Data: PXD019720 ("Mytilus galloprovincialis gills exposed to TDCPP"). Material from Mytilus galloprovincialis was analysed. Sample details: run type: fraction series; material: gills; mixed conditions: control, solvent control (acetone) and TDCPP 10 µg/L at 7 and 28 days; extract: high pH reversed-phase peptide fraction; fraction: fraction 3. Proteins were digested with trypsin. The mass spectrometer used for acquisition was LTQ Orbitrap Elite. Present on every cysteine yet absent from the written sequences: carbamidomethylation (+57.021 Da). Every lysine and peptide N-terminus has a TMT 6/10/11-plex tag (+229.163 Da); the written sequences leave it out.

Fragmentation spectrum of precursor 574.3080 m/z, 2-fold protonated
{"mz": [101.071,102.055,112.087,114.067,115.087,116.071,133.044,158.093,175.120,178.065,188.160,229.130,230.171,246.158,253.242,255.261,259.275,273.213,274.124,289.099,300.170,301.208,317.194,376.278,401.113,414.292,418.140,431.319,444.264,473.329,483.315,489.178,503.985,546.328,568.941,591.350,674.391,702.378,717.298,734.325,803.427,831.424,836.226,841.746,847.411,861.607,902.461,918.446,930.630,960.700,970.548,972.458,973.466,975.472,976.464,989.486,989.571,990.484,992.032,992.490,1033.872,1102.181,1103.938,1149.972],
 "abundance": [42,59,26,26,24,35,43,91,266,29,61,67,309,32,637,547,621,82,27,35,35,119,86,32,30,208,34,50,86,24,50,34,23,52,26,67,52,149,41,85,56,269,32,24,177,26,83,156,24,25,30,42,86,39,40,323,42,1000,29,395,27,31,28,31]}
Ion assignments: {"175.120": "y1 +R", "246.158": "y2 +A", "317.194": "y3 +A", "734.325": "y6 +CQE", "847.411": "y7 +L", "301.208": "b1 +A", "414.292": "b2 +L", "702.378": "b4 +CQ", "831.424": "b5 +E", "902.461": "b6 +A", "158.093": "y1-NH3", "229.130": "y2-NH3", "300.170": "y3-NH3", "717.298": "y6-NH3", "273.213": "a1", "546.328": "a3", "674.391": "a4", "803.427": "a5", "418.140": "int(CQE)", "489.178": "int(CQEA)", "101.071": "immonium Q", "102.055": "immonium E", "112.087": "immonium R-NH3", "133.044": "immonium C(cam)", "230.171": "tag ion"}
Sequence: ALCQEAAR
Estimated confidence: secure
Next best: none found
Mods: only the fixed ones
Molecular formula: C44[13C]4H83N14[15N]O15S
Calculated mass: 1146.6018 Da
Error: -0.3 ppm
Backbone bonds with an ion: 6 of 7
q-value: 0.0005
Measured neutral mass: 1146.601 Da
Residues whose order the peaks leave open: C3-Q4